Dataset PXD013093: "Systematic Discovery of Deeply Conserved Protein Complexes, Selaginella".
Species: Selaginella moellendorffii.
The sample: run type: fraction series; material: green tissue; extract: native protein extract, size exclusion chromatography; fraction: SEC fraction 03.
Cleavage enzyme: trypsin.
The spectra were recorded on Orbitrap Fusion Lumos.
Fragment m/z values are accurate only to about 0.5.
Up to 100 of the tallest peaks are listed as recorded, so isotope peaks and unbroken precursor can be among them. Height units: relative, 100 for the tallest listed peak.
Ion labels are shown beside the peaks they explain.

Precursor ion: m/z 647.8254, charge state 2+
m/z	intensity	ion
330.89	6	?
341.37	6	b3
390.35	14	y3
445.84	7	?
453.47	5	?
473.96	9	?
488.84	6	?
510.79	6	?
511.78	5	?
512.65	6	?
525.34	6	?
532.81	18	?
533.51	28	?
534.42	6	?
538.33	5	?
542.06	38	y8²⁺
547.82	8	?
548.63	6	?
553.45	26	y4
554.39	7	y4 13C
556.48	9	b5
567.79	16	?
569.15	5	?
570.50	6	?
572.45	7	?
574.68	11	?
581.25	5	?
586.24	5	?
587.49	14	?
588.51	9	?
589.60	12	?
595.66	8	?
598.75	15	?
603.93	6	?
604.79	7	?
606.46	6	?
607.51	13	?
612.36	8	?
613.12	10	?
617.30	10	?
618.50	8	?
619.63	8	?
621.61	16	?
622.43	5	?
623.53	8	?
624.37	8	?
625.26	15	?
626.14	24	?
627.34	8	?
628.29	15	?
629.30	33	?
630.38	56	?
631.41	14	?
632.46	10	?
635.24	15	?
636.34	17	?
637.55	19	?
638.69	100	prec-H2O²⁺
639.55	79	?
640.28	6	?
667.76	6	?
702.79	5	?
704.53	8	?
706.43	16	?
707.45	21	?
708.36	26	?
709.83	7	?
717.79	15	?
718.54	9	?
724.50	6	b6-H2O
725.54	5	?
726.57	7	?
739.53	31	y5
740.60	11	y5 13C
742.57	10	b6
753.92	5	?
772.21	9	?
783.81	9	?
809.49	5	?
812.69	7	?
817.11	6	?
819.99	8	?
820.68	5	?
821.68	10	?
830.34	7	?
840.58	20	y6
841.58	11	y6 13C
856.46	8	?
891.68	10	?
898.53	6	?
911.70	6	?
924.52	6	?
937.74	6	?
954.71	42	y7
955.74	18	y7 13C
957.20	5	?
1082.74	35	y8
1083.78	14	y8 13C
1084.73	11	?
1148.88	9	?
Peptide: VLQNTWYNEK
Confidence: very strong
Also possible: none
Chemical formula: C59H87N15O18
Calculated mass: 1293.6354 Da
Precursor error: +0.7 ppm
Explained intensity: 30%
Observed mass: 1293.636 Da
Order not fixed by the main ion series: V1-L2, N8-K10